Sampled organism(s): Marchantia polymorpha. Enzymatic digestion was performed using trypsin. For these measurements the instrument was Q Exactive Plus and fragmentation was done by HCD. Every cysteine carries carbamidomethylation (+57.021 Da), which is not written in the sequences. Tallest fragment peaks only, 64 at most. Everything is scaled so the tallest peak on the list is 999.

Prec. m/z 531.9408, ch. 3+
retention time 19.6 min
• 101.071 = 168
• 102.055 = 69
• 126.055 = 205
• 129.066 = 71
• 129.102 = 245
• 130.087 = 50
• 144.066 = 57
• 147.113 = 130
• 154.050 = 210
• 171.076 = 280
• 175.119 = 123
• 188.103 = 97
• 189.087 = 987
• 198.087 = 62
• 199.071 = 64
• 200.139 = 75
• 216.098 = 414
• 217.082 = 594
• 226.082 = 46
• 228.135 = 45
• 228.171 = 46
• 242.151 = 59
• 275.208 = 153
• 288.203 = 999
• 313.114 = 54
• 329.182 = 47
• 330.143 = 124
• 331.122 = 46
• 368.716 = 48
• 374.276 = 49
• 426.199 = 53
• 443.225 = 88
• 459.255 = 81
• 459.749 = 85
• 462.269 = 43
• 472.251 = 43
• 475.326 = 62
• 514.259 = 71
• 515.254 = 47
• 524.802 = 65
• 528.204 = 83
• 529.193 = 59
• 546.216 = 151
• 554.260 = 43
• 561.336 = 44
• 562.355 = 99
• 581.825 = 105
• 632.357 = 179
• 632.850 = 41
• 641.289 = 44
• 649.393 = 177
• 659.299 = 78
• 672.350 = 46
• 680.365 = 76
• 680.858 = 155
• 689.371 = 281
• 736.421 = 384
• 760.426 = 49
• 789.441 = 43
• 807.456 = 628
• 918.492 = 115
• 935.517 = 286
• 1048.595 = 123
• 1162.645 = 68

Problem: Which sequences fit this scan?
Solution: SENTNLQASSSTVKK (0.99)

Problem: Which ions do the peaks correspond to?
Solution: imm. Q (101.071); imm. E (102.055); y1-H2O (129.102); y1-NH3 (130.087); y1 (147.113); NT-CO internal (188.103); a2 (189.087); NT-H2O internal (198.087); b2-H2O (199.071); NL-CO internal (200.139); NT internal (216.098); b2 (217.082); NL internal (228.135); VK internal (228.171); LQ internal (242.151); y2 (275.208); b3-H2O (313.114); TNL internal (329.182); NTN internal (330.143); b3 (331.122); y7++ (368.716); y3 (374.276); NTNL internal (443.225); y9-H2O++ (459.255); y9-NH3++ (459.749); y4 (475.326); y10++ (524.802); b5-H2O (528.204); b5-NH3 (529.193); b5 (546.216); y5 (562.355); y11++ (581.825); b6-H2O (641.289); y6 (649.393); b6 (659.299); y13-H2O++ (680.365); y13-NH3++ (680.858); y13++ (689.371); y7 (736.421); y8-H2O (789.441); y8 (807.456); y9-NH3 (918.492); y9 (935.517); y10 (1048.595); y11 (1162.645)

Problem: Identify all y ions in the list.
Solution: y1, y2, y3, y4, y5, y6, y7, y8, y9, y10, y11 and y13.

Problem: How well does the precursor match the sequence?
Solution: Calculation gives m/z 531.9408, hence an error of 0.0 ppm.

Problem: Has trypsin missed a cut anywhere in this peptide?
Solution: 1, C-terminal to K14.